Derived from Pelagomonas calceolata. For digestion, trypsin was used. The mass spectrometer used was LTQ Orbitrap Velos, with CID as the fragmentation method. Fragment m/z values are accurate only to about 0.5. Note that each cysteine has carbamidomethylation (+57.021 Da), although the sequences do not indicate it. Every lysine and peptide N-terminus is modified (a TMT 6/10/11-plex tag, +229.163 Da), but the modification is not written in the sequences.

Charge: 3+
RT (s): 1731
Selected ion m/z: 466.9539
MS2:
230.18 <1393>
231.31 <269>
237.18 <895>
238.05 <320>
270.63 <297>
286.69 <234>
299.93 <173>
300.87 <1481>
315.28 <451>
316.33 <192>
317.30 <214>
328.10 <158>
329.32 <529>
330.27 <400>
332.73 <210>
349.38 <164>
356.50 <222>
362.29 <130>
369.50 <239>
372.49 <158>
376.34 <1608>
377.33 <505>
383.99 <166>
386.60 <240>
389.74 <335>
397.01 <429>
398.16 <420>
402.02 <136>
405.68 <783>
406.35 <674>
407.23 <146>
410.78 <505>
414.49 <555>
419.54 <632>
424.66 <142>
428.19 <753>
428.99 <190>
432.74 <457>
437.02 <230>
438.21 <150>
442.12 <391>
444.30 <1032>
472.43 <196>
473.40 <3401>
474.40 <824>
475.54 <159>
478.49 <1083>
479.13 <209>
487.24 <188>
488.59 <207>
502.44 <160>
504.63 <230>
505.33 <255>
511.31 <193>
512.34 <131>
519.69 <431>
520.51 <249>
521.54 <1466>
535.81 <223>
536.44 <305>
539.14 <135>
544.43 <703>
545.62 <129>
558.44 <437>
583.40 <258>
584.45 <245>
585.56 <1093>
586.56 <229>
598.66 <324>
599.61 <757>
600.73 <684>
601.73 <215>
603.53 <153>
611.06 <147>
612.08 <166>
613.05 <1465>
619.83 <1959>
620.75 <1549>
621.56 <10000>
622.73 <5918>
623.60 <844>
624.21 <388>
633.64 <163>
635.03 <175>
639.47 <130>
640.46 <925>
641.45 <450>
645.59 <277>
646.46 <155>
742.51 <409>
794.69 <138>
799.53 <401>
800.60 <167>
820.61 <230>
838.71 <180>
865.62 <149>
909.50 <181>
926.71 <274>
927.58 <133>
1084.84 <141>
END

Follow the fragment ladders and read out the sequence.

The 3+ precursor at m/z 466.9539 corresponds to a neutral mass of 1397.840 Da.

y ions in order from the C-terminus, measured from water plus a proton (19.018):
y1 376.34: +357.32 = K(+229.16)
y2 473.40: +97.06 = P
y3 544.43: +71.03 = A
y4 645.59: +101.16 = T
y5 742.51: +96.92 = P
y6 799.53: +57.02 = G
From the end of the y ladder to the whole peptide (MH+): 599.32 = an unresolved gap

The b ladder begins at 1.007 (a proton) and is read from the N-terminus:
b2 444.30: +443.29 = a gap that could be D + V, or L/I + T, after taking off the terminal +229.16
b(n) 926.71: +482.41 = an unresolved gap
From the final b ion to the full peptide (MH+, water subtracted): 454.13 = a gap that could be K(+229.16) + P

Joining the ladders at b 444.30 and y 799.53: 156.02 = R

Putting the steps together: [443.29]RGPTAPK. This is not a full sequence.

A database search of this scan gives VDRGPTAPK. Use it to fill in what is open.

The gap of 443.29 is [+229.1629]-VD, calculated 443.258.
Whole peptide: calculated 1397.840 Da, measured 1397.840.

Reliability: 0.99
Ions assigned: 376.34 is y1, 473.40 is y2, 237.18 is y2^2+, 544.43 is y3, 645.59 is y4, 742.51 is y5, 799.53 is y6, 478.49 is y7^2+, 444.30 is b2, 300.87 is b3^2+, 926.71 is b7, 583.40 is b3-NH3, 640.46 is b4-NH3, 377.33 is y1 iso1, 474.40 is y2 iso1, 545.62 is y3 iso1, 641.45 is b4-NH3 iso1, 646.46 is y4 iso1, 800.60 is y6 iso1, 927.58 is b7 iso1